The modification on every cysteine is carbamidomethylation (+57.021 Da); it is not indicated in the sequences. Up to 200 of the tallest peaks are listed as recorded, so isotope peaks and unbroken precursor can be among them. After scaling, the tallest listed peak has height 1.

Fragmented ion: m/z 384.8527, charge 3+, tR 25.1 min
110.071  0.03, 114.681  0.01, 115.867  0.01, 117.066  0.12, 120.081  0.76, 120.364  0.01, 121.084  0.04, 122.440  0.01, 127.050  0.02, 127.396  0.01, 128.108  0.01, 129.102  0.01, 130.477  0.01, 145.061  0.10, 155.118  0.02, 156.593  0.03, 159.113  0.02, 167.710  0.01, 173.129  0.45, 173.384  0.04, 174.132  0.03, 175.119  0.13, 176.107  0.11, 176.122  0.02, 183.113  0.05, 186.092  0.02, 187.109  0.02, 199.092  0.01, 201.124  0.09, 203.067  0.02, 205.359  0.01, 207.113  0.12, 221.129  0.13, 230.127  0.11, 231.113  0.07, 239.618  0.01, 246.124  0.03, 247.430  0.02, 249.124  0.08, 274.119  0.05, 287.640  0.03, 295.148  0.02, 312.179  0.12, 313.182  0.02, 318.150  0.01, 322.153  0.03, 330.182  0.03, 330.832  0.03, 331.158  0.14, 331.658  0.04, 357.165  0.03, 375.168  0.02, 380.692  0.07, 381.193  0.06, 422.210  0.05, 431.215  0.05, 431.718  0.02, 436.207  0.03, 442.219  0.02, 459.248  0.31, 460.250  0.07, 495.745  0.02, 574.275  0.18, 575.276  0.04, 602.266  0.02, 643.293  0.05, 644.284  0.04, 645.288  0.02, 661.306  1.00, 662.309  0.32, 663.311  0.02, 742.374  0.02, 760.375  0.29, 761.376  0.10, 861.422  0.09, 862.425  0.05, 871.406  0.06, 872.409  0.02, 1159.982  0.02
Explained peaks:
175.119  y1 +R
312.179  y2 +H
156.593  y2^2+
459.248  y3 +F
230.127  y3^2+
574.275  y4 +D
287.640  y4^2+
661.306  y5 +S
331.158  y5^2+
760.375  y6 +V
380.692  y6^2+
861.422  y7 +T
431.215  y7^2+
145.061  b2 +GS
442.219  y3-NH3
643.293  y5-H2O
644.284  y5-NH3
322.153  y5-H2O^2+
422.210  y7-H2O^2+
495.745  y8-H2O^2+
127.050  b2-H2O
274.119  b3-H2O
375.168  b4-H2O
117.066  a2
159.113  int VS-CO
173.129  int TV-CO
183.113  int TV-H2O
187.109  int VS
201.124  int TV
203.067  int SD
221.129  int FT-CO
231.113  int FT-H2O
249.124  int FT
110.071  imm. H
120.081  imm. F
121.084  imm. F iso1
174.132  int TV-CO iso1
176.122  y1 iso1
313.182  y2 iso1
331.658  y5^2+ iso1
381.193  y6^2+ iso1
431.718  y7^2+ iso1
460.250  y3 iso1
575.276  y4 iso1
645.288  y5-NH3 iso1
662.309  y5 iso1
663.311  y5 iso2
761.376  y6 iso1
862.425  y7 iso1
First choice: GSFTVSDFHR (99%)
Mods: none | Calculated monoisotopic mass: 1151.5360 Da | Matched intensity: 88% | Backbone bonds with an ion: 8 of 9 | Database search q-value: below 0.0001 | Protein's organism: Ferrimicrobium acidiphilum | Precursor neutral mass: 1151.536 Da | Residues the ladder does not order: G1-S2

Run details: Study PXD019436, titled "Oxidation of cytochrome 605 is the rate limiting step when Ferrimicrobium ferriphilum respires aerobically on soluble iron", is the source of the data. The sample derives from Ferrimicrobium acidiphilum DSM 19497. The study asks which respiratory proteins let the acidophilic actinobacterium Ferrimicrobium acidiphilum oxidise extracellular ferrous iron, combining in situ absorbance kinetics on intact cells with genomic and proteomic analysis. For the proteome, a single cell pellet was digested and fractionated offline into 12 fractions, each analysed by LC-MS/MS. Sample details: strain: DSM 19497; material: cells. Digestion enzyme: trypsin. Run on Orbitrap Fusion, fragmented with HCD.